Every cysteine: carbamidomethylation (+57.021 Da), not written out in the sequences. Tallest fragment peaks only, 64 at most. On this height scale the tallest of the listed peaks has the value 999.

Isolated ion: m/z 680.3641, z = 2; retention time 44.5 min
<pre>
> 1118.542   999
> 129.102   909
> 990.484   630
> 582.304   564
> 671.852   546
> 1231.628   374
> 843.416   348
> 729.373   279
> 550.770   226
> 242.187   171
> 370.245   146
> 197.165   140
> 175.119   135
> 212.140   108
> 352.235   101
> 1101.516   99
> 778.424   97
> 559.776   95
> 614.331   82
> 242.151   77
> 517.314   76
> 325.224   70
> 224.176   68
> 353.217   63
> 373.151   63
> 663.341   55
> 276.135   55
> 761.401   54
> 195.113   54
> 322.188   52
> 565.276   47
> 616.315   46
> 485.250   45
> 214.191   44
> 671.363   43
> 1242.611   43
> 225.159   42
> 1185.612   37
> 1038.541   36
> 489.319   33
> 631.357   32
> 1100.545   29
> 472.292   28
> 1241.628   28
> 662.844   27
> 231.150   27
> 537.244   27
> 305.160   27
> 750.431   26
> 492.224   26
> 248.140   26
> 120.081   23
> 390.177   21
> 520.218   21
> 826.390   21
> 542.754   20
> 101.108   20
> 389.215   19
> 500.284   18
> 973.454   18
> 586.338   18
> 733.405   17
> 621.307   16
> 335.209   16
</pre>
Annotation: y1+ +R 175.119; y2+ +F 322.188; y3+ +Y 485.250; y4+ +P 582.304; y5+ +F 729.373; y6+ +N 843.416; y7+ +F 990.484; y8+ +Q 1118.542; y8++ 559.776; y9+ +I 1231.628; y9++ 616.315; b2+ +KI 242.187; b3+ +Q 370.245; b4+ +F 517.314; b5+ +N 631.357; b6+ +F 778.424; b8+ +PY 1038.541; b9+ +F 1185.612; y2-NH3+ 305.160; y4-NH3+ 565.276; y6-NH3+ 826.390; y7-NH3+ 973.454; y8-NH3+ 1101.516; b2-H2O+ 224.176; b2-NH3+ 225.159; b3-H2O+ 352.235; b3-NH3+ 353.217; b4-NH3+ 500.284; b5-NH3+ 614.331; b6-NH3+ 761.401; a1+ 101.108; a2+ 214.191; a4+ 489.319; a6+ 750.431; parent-H2O++ 671.363; parent-NH3++ 671.852; internal IQ 242.151; internal QF-CO 248.140; internal QF 276.135; internal QFN 390.177; internal QFNF 537.244; imm F 120.081
Best hit: KIQFNFPYFR
Confidence: very strong, 99%
Modifications: none
Molecular formula: C68H94N16O14
Precursor error: +0.1 ppm
Intensity explained: 75%
Observed mass: 1358.714 Da
Order not shown by the fragments: none

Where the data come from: Recorded for this sample: run type: standard. The fragments were produced by HCD. The sample consists of synthetic peptides.